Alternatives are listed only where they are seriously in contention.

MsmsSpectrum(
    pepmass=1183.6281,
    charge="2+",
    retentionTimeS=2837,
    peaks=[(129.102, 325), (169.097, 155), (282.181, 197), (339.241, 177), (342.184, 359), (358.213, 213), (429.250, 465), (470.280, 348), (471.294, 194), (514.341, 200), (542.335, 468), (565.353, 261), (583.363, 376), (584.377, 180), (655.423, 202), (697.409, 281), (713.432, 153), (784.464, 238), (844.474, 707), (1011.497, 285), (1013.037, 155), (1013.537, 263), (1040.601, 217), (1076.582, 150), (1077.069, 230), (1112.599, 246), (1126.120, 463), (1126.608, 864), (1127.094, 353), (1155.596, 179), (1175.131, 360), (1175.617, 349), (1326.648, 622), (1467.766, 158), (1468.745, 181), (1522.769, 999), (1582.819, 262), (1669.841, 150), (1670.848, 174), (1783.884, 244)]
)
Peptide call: MPIKINFPVPAFPEGASFFTR
Estimated confidence: 0.90
Modifications: none; Theoretical neutral mass: 2365.2293 Da; Explained intensity: 48%; Bond coverage: 7 of 20; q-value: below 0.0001; Observed mass: 2365.242 Da; Residues the ladder does not order: M1-I3, P8-V9, P10-F12, P13-R21
Fragment matches: {"y14": 1522.769, "b7": 844.474, "y12": 1326.648, "b5": 583.363, "b3": 342.184, "b4": 470.280, "y9": 1011.497, "b6": 697.409, "y18++ M+1": 1013.537, "b5-H2O": 565.353, "y16": 1783.884, "b9": 1040.601, "PIK internal": 339.241, "y15 M+1": 1670.848, "y18++": 1013.037, "PA internal": 169.097, "PIKINF internal": 713.432, "y15": 1669.841}

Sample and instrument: Species sampled: Akkermansia muciniphila ATCC BAA-835. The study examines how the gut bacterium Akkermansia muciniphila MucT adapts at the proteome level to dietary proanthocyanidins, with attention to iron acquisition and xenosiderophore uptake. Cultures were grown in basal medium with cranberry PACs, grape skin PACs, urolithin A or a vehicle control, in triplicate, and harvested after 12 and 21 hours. The sample: strain: MucT (ATCC BAA-835); material: cells; medium: basal medium; treatment: vehicle control; time: 21 h. Digestion: trypsin. MS2 spectra: HCD, acquired on Orbitrap Exploris 480.